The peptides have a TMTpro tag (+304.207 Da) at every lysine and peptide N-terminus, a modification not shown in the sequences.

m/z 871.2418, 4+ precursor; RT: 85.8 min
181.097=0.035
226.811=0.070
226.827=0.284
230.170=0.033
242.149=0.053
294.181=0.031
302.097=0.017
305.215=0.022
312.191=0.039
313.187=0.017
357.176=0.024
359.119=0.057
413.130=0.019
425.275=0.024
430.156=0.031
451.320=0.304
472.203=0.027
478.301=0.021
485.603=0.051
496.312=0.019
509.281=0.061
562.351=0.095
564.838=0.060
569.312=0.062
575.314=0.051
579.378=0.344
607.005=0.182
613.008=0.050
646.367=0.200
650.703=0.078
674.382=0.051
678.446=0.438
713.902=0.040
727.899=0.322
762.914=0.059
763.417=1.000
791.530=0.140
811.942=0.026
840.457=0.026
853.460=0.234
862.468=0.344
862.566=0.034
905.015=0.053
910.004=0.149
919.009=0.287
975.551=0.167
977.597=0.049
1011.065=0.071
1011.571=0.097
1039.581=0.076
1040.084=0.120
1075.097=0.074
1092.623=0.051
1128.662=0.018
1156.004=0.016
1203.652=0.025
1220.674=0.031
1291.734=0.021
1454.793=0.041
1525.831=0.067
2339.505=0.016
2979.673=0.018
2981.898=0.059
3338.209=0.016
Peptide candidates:
- KGNGYYYAPTLLAGALQDDAIVQK [confident]
Modifications: only the fixed ones; Molecular formula: C141[13C]21H256N32[15N]6O45; Calculated mass: 3480.9438 Da; Precursor error: -1.6 ppm; Explained intensity: 79%; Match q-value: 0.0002
Explained peaks:
181.097=0.035 <none>
226.811=0.070 <none>
226.827=0.284 <none>
230.170=0.033 <none>
242.149=0.053 <int. LQ>
294.181=0.031 <int. PTL-H2O>
302.097=0.017 <int. DDA>
305.215=0.022 <intact tag>
312.191=0.039 <int. PTL>
313.187=0.017 <int. ALQ>
357.176=0.024 <int. LQD>
359.119=0.057 <int. QDD>
413.130=0.019 <none>
425.275=0.024 <int. PTLL>
430.156=0.031 <int. QDDA>
451.320=0.304 <y1>
472.203=0.027 <int. LQDD>
478.301=0.021 <none>
485.603=0.051 <none>
496.312=0.019 <int. PTLLA>
509.281=0.061 <none>
562.351=0.095 <y2-NH3>
564.838=0.060 <b5++>
569.312=0.062 <none>
575.314=0.051 <none>
579.378=0.344 <y2>
607.005=0.182 <none>
613.008=0.050 <none>
646.367=0.200 <b6++>
650.703=0.078 <none>
674.382=0.051 <none>
678.446=0.438 <y3>
713.902=0.040 <none>
727.899=0.322 <b7++>
762.914=0.059 <none>
763.417=1.000 <b8++>
791.530=0.140 <y4>
811.942=0.026 <b9++>
840.457=0.026 <none>
853.460=0.234 <b10-H2O++>
862.468=0.344 <b10++>
862.566=0.034 <y5>
905.015=0.053 <none>
910.004=0.149 <b11-H2O++>
919.009=0.287 <b11++>
975.551=0.167 <b12++>
977.597=0.049 <y6>
1011.065=0.071 <b13++>
1011.571=0.097 <b13++ iso1>
1039.581=0.076 <b14++>
1040.084=0.120 <b14++ iso1>
1075.097=0.074 <b15++>
1092.623=0.051 <y7>
1128.662=0.018 <b5>
1156.004=0.016 <none>
1203.652=0.025 <y8-NH3>
1220.674=0.031 <y8>
1291.734=0.021 <b6>
1454.793=0.041 <b7>
1525.831=0.067 <b8>
2339.505=0.016 <none>
2979.673=0.018 <none>
2981.898=0.059 <none>
3338.209=0.016 <none>

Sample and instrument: Protease for the digest: trypsin. MS instrument: Orbitrap Fusion Lumos.